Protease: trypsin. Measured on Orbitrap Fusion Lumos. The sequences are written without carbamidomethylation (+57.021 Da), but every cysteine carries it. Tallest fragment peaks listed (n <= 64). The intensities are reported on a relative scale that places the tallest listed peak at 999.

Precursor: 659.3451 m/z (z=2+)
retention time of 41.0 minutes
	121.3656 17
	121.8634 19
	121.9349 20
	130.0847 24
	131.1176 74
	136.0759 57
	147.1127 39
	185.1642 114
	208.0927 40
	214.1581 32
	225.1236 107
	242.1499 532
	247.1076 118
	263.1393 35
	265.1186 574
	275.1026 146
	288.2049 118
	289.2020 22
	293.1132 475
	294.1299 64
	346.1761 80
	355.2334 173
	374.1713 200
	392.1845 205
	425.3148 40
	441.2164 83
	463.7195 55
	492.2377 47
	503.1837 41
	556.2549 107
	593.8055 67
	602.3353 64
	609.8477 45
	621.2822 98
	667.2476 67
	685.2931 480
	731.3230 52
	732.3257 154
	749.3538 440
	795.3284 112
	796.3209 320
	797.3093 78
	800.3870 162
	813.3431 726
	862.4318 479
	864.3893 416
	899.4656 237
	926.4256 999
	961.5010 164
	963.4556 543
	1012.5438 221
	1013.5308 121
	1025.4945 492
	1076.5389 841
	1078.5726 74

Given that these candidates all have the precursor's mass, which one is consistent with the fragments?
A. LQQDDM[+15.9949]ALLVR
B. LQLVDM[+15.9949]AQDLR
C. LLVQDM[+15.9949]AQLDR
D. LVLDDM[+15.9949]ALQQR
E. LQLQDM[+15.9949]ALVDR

Pick B, LQLVDM[+15.9949]AQDLR.

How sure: almost certain, 99%
Assignments: 214.16: a2 | 225.12: b2-NH3 | 242.15: b2 | 288.20: y2 | 355.23: b3 | 749.35: y6 | 800.39: y7-CH4SO | 864.39: y7 | 963.46: y8 | 1012.54: y9-CH4SO | 1076.54: y9
Further peaks fit a co-eluting peptide: EYVIQEDFM[+15.9949]K, charge 2, m/z 659.31; its peaks: 147.11: y1 | 293.11: b2 | 392.18: b3 | 441.22: y3 | 813.34: y6 | 926.43: y7 | 1025.49: y8